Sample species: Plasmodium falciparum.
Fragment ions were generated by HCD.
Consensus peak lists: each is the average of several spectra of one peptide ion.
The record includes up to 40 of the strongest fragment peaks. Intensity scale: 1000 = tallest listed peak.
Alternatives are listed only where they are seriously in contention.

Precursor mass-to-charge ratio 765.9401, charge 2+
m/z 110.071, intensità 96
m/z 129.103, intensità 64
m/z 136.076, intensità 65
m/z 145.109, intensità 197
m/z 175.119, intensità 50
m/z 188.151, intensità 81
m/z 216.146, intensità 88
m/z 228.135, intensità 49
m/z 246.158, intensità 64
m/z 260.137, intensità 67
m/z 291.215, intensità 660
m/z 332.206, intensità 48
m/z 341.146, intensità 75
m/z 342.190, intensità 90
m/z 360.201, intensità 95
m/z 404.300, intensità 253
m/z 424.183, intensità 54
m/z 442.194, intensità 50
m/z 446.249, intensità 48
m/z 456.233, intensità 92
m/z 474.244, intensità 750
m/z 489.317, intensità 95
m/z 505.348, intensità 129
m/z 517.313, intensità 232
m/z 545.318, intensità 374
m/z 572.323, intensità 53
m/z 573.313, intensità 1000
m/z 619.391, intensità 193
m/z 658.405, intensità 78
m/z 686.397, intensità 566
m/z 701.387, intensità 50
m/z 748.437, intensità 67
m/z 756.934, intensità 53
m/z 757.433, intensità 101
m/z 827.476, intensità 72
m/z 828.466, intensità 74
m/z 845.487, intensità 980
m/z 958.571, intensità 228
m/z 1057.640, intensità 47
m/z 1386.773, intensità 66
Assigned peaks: 573.313 (b5); 845.487 (y6); 474.244 (b4); 291.215 (y1); 686.397 (b6); 545.318 (a5); 404.300 (y2); 958.571 (y7); 145.109 (whole tag); 619.391 (y4); 505.348 (y3); 757.433 (precursor-NH3++); 360.201 (b3); 456.233 (b4-H2O); 342.190 (b3-H2O); 216.146 (b1); 188.151 (a1); 658.405 (a6); 341.146 (int(PEN)); 828.466 (y6-NH3); 827.476 (y6-H2O); 748.437 (y5); 756.934 (precursor-H2O++); 442.194 (int(PENT)); 446.249 (a4); 332.206 (a3); 1057.640 (y8)
Ranked matches:
- [+144.1021]-AGSNVLPENTLK[+144.1021] 0.99
Calculated mass: 1529.8657 Da
Share of listed intensity explained: 87%
Bond coverage: 10 of 11